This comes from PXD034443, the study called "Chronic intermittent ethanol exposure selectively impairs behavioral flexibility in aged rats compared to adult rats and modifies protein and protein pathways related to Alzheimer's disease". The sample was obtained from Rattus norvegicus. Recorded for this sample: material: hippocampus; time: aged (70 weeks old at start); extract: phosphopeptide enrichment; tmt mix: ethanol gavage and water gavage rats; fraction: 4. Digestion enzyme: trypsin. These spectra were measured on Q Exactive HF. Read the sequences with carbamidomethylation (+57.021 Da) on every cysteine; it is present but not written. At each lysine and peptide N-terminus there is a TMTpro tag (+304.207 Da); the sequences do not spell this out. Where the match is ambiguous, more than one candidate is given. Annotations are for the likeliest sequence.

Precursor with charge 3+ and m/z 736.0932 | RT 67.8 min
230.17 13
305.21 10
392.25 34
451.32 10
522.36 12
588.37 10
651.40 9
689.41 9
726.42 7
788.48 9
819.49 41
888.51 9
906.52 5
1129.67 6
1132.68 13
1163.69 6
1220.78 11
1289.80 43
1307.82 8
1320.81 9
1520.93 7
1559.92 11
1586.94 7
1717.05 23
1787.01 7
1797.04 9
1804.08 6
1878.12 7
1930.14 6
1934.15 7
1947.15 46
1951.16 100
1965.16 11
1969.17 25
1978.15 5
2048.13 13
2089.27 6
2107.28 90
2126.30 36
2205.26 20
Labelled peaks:
- 451.32: y1 +K
- 522.36: y2 +A
- 651.40: y3 +E
- 819.49: y5 +PA
- 392.25: b1 +S
- 588.37: b3 +PV
- 689.41: b4 +T
- 788.48: b5 +V
- 1220.78: b6 +K
- 888.51: y6-H3PO4
- 1320.81: y7-H3PO4
- 1520.93: y9-H3PO4
- 1717.05: y11-H3PO4
- 1289.80: b7-H3PO4
- 1586.94: b10-H3PO4
- 305.21: cleaved tag
Candidate peptides:
  SPVTVKS[Phospho]PAEAK	99%
Molecular formula: C77[13C]21H168N17[15N]6O30P; Error: -0.6 ppm; Share of listed intensity explained: 35%; Protein match: Neurofilament heavy polypeptide (Nefh, P16884); Neutral mass: 2205.258 Da